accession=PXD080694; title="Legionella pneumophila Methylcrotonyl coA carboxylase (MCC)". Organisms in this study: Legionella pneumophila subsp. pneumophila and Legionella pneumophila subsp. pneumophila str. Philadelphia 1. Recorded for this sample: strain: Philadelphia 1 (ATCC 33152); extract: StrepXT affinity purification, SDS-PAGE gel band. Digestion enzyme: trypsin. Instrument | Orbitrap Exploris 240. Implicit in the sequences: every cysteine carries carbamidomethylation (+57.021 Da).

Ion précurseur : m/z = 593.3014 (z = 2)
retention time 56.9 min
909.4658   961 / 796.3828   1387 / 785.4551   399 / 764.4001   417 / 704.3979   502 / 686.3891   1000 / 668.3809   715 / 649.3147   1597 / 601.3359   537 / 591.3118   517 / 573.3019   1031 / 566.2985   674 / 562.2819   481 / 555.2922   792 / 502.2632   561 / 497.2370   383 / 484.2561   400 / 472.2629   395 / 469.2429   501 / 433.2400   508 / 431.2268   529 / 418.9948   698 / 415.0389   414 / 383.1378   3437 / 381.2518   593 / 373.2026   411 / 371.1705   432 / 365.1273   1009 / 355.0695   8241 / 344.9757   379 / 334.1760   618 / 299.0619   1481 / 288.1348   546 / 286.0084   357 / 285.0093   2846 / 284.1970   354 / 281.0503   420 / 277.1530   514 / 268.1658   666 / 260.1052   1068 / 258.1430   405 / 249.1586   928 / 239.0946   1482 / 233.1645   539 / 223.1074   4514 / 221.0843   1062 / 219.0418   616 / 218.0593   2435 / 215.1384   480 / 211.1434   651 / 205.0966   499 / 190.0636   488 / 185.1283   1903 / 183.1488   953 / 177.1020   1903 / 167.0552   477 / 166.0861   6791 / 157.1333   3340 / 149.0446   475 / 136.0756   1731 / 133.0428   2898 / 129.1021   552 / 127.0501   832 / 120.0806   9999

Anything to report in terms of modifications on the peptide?
None.

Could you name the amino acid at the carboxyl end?
Phenylalanine, F.

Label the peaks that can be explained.
immonium F (120.0806) | immonium C(cam) (133.0428) | a_2 (157.1333) | y_1 (166.0861) | b_2 (185.1283) | y_2-H2O (205.0966) | y_2 (223.1074) | y_3-H2O (365.1273) | y_3 (383.1378) | b_6-H2O (573.3019) | b_6 (591.3118) | b_7-H2O (686.3891) | b_7 (704.3979) | b_8-H2O (785.4551)

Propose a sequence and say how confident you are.
ALFGTTLVCGF (confidence 99%)

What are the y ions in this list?
y1, y2 and y3.

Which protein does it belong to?
Propionyl CoA carboxylase beta subunit (lpg1827, Q5ZUH1, Legionella pneumophila), residues 321 to 331.